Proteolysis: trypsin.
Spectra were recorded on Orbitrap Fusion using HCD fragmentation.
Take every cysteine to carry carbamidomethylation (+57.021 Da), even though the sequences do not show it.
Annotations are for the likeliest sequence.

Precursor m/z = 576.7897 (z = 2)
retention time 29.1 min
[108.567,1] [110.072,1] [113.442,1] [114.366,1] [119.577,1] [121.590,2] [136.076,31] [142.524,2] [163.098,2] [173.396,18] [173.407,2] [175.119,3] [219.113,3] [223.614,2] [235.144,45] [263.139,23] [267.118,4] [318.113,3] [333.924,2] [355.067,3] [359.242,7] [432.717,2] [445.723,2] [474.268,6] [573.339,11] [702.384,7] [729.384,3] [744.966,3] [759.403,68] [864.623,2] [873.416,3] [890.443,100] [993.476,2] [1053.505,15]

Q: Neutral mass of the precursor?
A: Neutral mass: 1151.565 Da; formula: (m/z − 1.00728) × 2.

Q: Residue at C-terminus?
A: Arginine, R.

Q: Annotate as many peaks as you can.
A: y1 (175.119); y3 (359.242); y4 (474.268); y5 (573.339); y6 (702.384); y7 (759.403); y8 (890.443); y8++ (445.723); y9 (1053.505); b2 (263.139); y8-NH3 (873.416); a2 (235.144); internal MGE (318.113); Y immonium (136.076)

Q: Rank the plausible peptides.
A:
1. VYMGEVDIAR | 99%

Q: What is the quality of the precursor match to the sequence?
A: Error in ppm: +0.3 (calculated m/z 576.7895).

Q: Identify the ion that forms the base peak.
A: The peak at m/z 890.443 is the ion y8, which here means the last 8 residues (MGEVDIAR), charge 1+.

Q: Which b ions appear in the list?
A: b2.

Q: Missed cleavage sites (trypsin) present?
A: No, none.